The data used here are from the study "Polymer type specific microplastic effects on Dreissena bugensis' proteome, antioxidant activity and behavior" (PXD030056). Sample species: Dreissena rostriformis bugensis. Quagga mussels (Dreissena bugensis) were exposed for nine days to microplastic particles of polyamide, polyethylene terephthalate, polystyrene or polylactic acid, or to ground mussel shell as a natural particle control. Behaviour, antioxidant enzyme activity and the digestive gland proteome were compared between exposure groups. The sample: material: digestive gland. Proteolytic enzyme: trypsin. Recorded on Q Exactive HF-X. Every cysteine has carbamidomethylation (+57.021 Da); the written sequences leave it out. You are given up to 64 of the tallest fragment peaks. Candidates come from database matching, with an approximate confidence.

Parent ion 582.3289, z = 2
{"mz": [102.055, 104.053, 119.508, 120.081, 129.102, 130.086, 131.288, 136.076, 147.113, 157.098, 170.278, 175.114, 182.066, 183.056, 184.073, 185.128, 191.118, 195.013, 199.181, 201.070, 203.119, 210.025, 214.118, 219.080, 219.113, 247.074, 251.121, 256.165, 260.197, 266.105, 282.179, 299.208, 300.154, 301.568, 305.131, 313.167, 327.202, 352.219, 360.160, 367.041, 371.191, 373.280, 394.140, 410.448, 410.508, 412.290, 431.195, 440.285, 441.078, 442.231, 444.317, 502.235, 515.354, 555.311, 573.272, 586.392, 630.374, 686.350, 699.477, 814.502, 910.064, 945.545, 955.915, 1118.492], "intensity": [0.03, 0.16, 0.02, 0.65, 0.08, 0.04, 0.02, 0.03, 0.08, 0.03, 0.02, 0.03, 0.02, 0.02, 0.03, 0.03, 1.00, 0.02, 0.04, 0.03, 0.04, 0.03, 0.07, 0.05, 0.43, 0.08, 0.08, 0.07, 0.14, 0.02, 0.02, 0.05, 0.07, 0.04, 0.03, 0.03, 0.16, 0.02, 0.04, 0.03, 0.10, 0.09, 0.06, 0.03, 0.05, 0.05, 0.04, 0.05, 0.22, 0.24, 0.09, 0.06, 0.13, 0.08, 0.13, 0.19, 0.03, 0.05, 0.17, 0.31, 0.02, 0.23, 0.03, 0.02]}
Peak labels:
147.113  y1 +K
260.197  y2 +L
373.280  y3 +I
444.317  y4 +A
515.354  y5 +A
586.392  y6 +A
699.477  y7 +L
814.502  y8 +D
945.545  y9 +M
219.113  b2 +AF
129.102  y1-H2O
130.086  y1-NH3
191.118  a2
185.128  int. LA
214.118  int. AAA
219.080  int. MD-CO
247.074  int. MD
256.165  int. LAA
300.154  int. DLA
327.202  int. LAAA
360.160  int. MDL
371.191  int. DLAA
394.140  int. FMD
431.195  int. MDLA
104.053  imm(M)
120.081  imm(F)
Top hit: AFMDLAAAILK [99%]
Elemental formula: C54H90N12O14S
Calculated monoisotopic mass: 1162.6420 Da
Share of listed intensity explained: 72%
Backbone bonds with an ion: 9 of 10
Neutral mass: 1162.643 Da
Residues the ladder does not order: A1-F2